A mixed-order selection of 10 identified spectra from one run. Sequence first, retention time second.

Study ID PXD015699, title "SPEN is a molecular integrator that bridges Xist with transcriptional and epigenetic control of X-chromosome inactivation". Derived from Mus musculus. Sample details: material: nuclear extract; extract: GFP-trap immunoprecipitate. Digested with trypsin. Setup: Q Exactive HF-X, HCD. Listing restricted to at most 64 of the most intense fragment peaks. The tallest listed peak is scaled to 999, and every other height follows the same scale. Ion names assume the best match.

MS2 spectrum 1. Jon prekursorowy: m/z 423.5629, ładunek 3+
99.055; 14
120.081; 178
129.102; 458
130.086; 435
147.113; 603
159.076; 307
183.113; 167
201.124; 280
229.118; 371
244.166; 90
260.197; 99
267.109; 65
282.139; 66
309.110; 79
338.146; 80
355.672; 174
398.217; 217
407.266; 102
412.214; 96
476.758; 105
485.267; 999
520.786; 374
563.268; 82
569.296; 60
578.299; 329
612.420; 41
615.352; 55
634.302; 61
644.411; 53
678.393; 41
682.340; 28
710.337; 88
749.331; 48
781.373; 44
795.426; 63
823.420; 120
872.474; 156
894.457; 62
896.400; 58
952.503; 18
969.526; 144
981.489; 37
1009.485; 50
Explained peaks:
147.113: y1+ +K
260.197: y2+ +L
563.268: b4+
282.139: b4++
710.337: b5+ +F
355.672: b5++
823.420: b6+ +L
412.214: b6++
1009.485: b7+ +W
129.102: y1-H2O+
130.086: y1-NH3+
682.340: a5+
795.426: a6+
120.081: F immonium
Best match: RYQDFLWLK (high, 95%)
tR = 54.6 min

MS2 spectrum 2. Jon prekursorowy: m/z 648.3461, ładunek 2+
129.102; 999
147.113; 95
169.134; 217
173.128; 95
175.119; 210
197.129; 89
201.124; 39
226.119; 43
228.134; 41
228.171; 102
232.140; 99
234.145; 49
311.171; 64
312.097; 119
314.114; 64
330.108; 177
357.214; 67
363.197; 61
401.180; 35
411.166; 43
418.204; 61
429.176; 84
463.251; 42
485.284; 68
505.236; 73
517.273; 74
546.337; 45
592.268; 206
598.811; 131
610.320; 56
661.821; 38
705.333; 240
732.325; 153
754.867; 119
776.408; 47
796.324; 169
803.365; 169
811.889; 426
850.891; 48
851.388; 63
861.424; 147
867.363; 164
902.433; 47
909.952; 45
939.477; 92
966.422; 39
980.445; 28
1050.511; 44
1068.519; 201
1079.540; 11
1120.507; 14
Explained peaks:
147.113: y1+ +K
234.145: y2+ +S
463.251: y5+ +ASA
610.320: y6+ +F
939.477: y9+ +TDI
1068.519: y10+ +E
598.811: y11++ +K
228.171: b2+ +VK
357.214: b3+ +E
129.102: y1-H2O+
1050.511: y10-H2O+
Best match: VKETDIFASASK (very high, 99%)
tR = 37.2 min

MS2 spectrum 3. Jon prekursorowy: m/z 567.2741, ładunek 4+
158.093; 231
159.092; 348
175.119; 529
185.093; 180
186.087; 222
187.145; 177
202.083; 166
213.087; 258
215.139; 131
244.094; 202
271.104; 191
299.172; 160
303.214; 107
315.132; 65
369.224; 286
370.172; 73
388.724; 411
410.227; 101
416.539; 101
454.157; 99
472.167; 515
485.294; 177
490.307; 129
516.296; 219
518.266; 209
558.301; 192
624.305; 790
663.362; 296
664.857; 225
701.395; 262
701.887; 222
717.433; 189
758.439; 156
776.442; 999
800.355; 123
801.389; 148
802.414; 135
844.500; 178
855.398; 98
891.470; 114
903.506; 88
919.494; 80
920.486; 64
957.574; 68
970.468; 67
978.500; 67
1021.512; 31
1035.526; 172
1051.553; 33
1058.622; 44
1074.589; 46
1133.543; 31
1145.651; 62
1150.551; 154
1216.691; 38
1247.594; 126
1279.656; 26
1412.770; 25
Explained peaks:
175.119: y1+ +R
303.214: y2+ +K
776.442: y6+
388.724: y6++
891.470: y7+ +D
978.500: y8+ +S
1035.526: y9+ +G
518.266: y9++
1150.551: y10+ +D
1247.594: y11+ +P
624.305: y11++
416.539: y11+++
202.083: b2+ +SN
158.093: y1-NH3+
758.439: y6-H2O+
271.104: b3-H2O+
370.172: b4-H2O+
1133.543: p++
185.093: int. PD-CO
213.087: int. PD
244.094: int. QD
299.172: int. GIQ
315.132: int. QDA
472.167: int. PDGSD
Best match: SNSVGIQDAFPDGSDPTFQKR (very high, 99%)
tR = 56.2 min

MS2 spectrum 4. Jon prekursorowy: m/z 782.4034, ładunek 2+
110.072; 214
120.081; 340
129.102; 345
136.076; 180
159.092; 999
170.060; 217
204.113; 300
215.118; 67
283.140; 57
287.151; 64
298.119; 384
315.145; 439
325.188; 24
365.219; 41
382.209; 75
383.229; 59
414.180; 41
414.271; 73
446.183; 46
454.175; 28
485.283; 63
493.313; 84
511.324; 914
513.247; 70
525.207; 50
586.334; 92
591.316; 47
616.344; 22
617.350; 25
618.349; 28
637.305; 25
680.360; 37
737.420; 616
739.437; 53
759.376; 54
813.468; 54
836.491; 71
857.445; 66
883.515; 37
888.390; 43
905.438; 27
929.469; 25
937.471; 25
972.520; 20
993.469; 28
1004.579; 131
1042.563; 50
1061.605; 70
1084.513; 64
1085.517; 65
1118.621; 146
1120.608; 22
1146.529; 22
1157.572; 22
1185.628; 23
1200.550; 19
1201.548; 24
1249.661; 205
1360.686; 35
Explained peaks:
414.271: y4+
511.324: y5+ +P
737.420: y7+ +PE
836.491: y8+ +V
1004.579: y10+ +PA
1061.605: y11+ +G
1118.621: y12+ +G
1249.661: y13+ +M
315.145: b2+ +WQ
446.183: b3+ +M
129.102: y1-H2O+
1360.686: y14-NH3+
680.360: y14-H2O++
298.119: b2-NH3+
287.151: a2+
283.140: int. GGPA
325.188: int. GPAV
365.219: int. PAVP
591.316: int. PAVPEP
159.092: W immonium
Best match: WQMGGPAVPEPPGLK (very high, 99%)
tR = 67.0 min

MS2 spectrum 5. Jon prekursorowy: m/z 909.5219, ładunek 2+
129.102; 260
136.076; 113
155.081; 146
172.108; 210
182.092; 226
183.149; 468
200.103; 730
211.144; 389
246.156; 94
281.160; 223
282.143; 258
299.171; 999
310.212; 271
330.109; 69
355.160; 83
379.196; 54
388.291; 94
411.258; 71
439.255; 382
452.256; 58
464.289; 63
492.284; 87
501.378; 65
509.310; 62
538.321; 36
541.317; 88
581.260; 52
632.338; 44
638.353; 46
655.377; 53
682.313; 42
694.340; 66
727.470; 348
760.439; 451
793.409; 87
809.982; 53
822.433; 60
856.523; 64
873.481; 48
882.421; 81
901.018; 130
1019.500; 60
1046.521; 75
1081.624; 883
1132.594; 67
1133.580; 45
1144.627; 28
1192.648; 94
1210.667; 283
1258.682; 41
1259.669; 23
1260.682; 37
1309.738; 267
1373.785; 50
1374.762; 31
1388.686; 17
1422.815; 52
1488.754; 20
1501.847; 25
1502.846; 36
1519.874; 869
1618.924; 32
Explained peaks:
388.291: y3+ +KLK
501.378: y4+ +I
727.470: y6+ +PE
856.523: y7+ +E
1081.624: y9+ +PQ
541.317: y9++
1210.667: y10+ +E
1309.738: y11+ +V
655.377: y11++
1422.815: y12+ +I
1519.874: y13+ +P
760.439: y13++
1618.924: y14+ +V
809.982: y14++
200.103: b2+ +QA
299.171: b3+ +V
509.310: b5+ +PI
129.102: y1-H2O+
1192.648: y10-H2O+
1501.847: y13-H2O+
1502.846: y13-NH3+
182.092: b2-H2O+
281.160: b3-H2O+
282.143: b3-NH3+
379.196: b4-NH3+
492.284: b5-NH3+
172.108: a2+
901.018: p-NH3++
183.149: int. PI-CO
211.144: int. PI
310.212: int. VPI
355.160: int. EPQ
439.255: int. PIVE
581.260: int. PQEPE
694.340: int. PQEPEI
Best match: QAVPIVEPQEPEIKLK (very high, 99%)
tR = 57.2 min

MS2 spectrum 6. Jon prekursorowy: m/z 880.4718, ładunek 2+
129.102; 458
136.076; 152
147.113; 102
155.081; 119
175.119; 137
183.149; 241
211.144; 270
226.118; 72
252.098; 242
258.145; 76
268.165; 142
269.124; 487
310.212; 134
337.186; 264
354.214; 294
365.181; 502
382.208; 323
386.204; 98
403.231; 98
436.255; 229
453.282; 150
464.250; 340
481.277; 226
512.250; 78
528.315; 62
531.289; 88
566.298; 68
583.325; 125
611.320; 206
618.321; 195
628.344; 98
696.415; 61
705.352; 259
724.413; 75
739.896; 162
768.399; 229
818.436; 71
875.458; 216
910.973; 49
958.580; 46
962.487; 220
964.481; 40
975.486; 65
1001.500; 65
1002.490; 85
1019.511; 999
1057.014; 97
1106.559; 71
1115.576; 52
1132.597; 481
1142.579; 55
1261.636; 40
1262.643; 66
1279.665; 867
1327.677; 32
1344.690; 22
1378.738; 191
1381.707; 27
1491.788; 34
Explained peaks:
147.113: y1+ +K
403.231: y3+ +QQ
531.289: y4+ +Q
618.321: y5+ +S
705.352: y6+ +S
818.436: y7+ +L
875.458: y8+ +G
962.487: y9+ +S
1019.511: y10+ +G
1132.597: y11+ +I
1279.665: y12+ +F
1378.738: y13+ +V
269.124: b3+ +NGP
382.208: b4+ +L
481.277: b5+ +V
628.344: b6+ +F
129.102: y1-H2O+
258.145: y2-NH3+
386.204: y3-NH3+
1001.500: y10-H2O+
1002.490: y10-NH3+
1115.576: y11-NH3+
1262.643: y12-NH3+
252.098: b3-NH3+
365.181: b4-NH3+
464.250: b5-NH3+
611.320: b6-NH3+
354.214: a4+
453.282: a5+
155.081: int. GP
183.149: int. PL-CO
211.144: int. PL
268.165: int. GPL
310.212: int. PLV
Best match: NGPLVFIGSGLSSQQQK (very high, 99%)
tR = 65.6 min

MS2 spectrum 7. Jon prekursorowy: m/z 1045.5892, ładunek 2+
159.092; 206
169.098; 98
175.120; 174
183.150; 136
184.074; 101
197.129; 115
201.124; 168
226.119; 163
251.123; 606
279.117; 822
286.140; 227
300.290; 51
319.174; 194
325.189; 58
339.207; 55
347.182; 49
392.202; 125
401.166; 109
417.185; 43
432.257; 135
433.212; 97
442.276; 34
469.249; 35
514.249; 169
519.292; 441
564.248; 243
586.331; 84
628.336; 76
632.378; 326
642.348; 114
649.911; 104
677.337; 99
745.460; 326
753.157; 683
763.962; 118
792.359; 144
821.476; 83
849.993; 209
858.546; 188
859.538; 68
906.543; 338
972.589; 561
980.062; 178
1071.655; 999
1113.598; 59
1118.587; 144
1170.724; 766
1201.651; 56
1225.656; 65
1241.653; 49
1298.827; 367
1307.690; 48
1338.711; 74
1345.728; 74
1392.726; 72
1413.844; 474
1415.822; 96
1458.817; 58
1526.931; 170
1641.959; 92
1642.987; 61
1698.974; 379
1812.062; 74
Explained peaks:
175.120: y1+ +R
319.174: y3+ +SG
432.257: y4+ +L
519.292: y5+ +S
632.378: y6+ +L
745.460: y7+ +L
858.546: y8+ +L
972.589: y9+ +N
1071.655: y10+ +V
1170.724: y11+ +V
1298.827: y12+ +K
649.911: y12++
1413.844: y13+ +D
1526.931: y14+ +L
763.962: y14++
1641.959: y15+ +D
821.476: y15++
1698.974: y16+ +G
849.993: y16++
1812.062: y17+ +I
906.543: y17++
980.062: y18++ +F
279.117: b2+ +MF
392.202: b3+ +I
564.248: b5+ +GD
677.337: b6+ +L
792.359: b7+ +D
1118.587: b10+ +KVV
1345.728: b12+ +NL
1458.817: b13+ +L
251.123: a2+
201.124: int. LS
286.140: int. IGD
401.166: int. GDLD
433.212: int. FIGD
Best match: MFIGDLDKVVNLLLSLSGR (very high, 99%)
tR = 106.2 min

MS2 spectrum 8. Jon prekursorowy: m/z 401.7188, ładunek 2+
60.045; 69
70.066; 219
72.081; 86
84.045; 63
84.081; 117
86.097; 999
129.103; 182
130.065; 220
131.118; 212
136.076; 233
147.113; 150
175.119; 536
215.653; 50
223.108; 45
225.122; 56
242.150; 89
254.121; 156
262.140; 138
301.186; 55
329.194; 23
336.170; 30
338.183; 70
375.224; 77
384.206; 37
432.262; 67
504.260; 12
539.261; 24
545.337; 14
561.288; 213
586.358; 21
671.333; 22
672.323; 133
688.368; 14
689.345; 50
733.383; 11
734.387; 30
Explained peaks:
147.113: y1+ +K
262.140: y2+ +D
375.224: y3+ +L
504.260: y4+ +E
561.288: y5+ +G
689.345: y6+ +Q
242.150: b2+ +LQ
129.103: y1-H2O+
671.333: y6-H2O+
672.323: y6-NH3+
336.170: y6-H2O++
225.122: b2-NH3+
84.045: E-H2O immonium
84.081: K-NH3 immonium
86.097: L/I immonium
Best match: LQGELDK (very high, 99%)
tR = 23.9 min

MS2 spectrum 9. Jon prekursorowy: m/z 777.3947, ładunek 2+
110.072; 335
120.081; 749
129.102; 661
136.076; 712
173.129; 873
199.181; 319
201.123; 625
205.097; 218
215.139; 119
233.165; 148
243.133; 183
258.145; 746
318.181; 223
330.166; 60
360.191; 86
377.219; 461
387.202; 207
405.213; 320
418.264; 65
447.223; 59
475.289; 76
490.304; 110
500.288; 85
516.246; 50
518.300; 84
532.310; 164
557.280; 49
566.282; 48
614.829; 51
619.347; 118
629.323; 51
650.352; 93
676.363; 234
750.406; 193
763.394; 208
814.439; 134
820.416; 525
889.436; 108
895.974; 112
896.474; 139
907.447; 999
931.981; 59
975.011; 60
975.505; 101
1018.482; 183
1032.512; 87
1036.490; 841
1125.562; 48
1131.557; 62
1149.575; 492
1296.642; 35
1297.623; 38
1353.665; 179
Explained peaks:
418.264: y4+
475.289: y5+ +G
532.310: y6+ +G
619.347: y7+ +S
676.363: y8+ +G
763.394: y9+ +S
820.416: y10+ +G
907.447: y11+ +S
1036.490: y12+ +E
1149.575: y13+ +L
1296.642: y14+ +F
1353.665: y15+ +G
201.123: b2+ +SL
258.145: b3+ +G
405.213: b4+ +F
518.300: b5+ +L
129.102: y1-H2O+
889.436: y11-H2O+
1018.482: y12-H2O+
1131.557: y13-H2O+
566.282: y13-H2O++
387.202: b4-H2O+
500.288: b5-H2O+
629.323: b6-H2O+
173.129: a2+
377.219: a4+
490.304: a5+
205.097: int. GF
215.139: int. TL
243.133: int. LE
318.181: int. LGF
330.166: int. LES
447.223: int. GFLE
120.081: F immonium
Best match: SLGFLESGSGSGGGTLK (very high, 99%)
tR = 56.0 min

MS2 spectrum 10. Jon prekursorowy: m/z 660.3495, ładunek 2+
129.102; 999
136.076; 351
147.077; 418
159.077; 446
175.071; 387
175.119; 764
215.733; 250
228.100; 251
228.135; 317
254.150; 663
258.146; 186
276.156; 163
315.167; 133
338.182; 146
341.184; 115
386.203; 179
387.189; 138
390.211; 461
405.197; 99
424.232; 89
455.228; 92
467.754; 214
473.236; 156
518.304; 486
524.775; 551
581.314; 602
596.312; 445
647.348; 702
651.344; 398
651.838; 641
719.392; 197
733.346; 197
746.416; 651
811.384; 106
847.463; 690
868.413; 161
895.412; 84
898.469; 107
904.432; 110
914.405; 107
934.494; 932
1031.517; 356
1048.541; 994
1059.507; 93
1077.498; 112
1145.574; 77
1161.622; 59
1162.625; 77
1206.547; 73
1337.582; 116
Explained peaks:
175.119: y1+ +R
390.211: y3+ +TN
518.304: y4+ +K
647.348: y5+ +E
746.416: y6+ +V
847.463: y7+ +T
424.232: y7++
934.494: y8+ +S
467.754: y8++
1048.541: y9+ +N
524.775: y9++
1161.622: y10+ +L
581.314: y10++
159.077: b2+ +AS
386.203: b4+ +LN
473.236: b5+ +S
1145.574: b11+
254.150: b3-H2O+
455.228: b5-H2O+
651.344: p-H2O++
651.838: p-NH3++
228.135: int. LN
258.146: int. EK
315.167: int. SLN
1162.625: y10+ isotope
Best match: ASLNSTVEKTNR (very high, 99%)
tR = 22.6 min